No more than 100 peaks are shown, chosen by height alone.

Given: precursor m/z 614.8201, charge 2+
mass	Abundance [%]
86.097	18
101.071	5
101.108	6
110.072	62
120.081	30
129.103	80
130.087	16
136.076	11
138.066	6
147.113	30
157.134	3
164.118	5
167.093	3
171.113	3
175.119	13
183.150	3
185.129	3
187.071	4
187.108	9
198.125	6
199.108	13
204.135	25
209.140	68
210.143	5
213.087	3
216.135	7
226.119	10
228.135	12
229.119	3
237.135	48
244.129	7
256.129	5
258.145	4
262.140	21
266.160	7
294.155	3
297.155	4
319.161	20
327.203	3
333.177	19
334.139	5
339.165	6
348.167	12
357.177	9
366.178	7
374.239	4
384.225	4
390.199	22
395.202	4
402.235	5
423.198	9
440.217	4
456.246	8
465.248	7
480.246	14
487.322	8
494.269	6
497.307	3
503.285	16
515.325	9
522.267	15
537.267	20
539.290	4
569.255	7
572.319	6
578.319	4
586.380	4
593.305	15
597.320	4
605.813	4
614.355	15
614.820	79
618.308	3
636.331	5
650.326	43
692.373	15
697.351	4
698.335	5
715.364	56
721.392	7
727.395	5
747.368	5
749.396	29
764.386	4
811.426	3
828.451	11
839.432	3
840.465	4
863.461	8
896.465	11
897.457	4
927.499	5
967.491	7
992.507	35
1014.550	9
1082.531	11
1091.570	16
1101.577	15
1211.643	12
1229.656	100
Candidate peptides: not identified
Neutral mass: 1227.626 Da

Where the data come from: The sample was sourced from Sordaria macrospora. Sample conditions: material: mycelium; medium: Sordaria Westergaard's medium with 50 nM biotin and 40 mg/L arginine; time: 4 days growth; treatment: biotin boost 10 µM, 30 min; extract: biotin affinity purification (Strep-Tactin). The digestion used trypsin. The experiment used Q Exactive HF as its mass spectrometer. Fragment m/z values are singly charged equivalents where a charge could be assigned, and as recorded otherwise.